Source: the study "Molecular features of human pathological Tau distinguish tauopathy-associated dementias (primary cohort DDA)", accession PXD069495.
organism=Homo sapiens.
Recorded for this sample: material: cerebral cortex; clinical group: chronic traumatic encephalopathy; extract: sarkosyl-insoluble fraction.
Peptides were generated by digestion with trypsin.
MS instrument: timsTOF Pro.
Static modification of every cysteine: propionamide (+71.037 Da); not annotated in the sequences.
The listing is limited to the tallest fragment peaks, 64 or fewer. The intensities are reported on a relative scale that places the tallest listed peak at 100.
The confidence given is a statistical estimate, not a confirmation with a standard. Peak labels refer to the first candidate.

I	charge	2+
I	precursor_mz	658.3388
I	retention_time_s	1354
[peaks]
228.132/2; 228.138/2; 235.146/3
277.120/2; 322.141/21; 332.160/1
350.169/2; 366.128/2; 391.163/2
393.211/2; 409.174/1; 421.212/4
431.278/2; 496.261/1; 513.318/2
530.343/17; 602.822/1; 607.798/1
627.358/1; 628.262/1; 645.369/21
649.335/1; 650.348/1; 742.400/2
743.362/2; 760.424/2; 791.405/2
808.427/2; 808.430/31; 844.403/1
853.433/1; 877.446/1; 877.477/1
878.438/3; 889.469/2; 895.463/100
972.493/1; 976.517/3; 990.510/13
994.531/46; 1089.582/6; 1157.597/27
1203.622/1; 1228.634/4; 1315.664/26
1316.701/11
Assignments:
mz,ion
431.278,y3 +QKR
530.343,y4 +V
645.369,y5 +D
808.430,y6 +Y
895.463,y7 +S
994.531,y8 +V
1157.597,y9 +Y
1228.634,y10 +A
322.141,b3 +SAY
421.212,b4 +V
513.318,y4-NH3
627.358,y5-H2O
791.405,y6-NH3
877.446,y7-H2O
878.438,y7-NH3
976.517,y8-H2O
393.211,a4
649.335,precursor-H2O++
1315.664,precursor
366.128,SYD internal
Rank 1: SAYVSYDVQKR (prob. 99%)
Monoisotopic mass: 1314.6568 Da | Precursor mass error: +4.7 ppm | Share of listed intensity explained: 83% | Backbone bonds with an ion: 8 of 10 | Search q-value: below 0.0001 | From protein: Transmembrane protein 106B (TMEM106B, Q9NUM4) | Location: 130-140 | Precursor neutral mass: 1314.663 Da | Order not fixed by the main ion series: Q9-R11
Looks chimeric with: LNVTEQEKIDK (2+, m/z 658.86): y6 760.424, y7 889.469, y8 990.510, y9 1089.582, y10 1203.622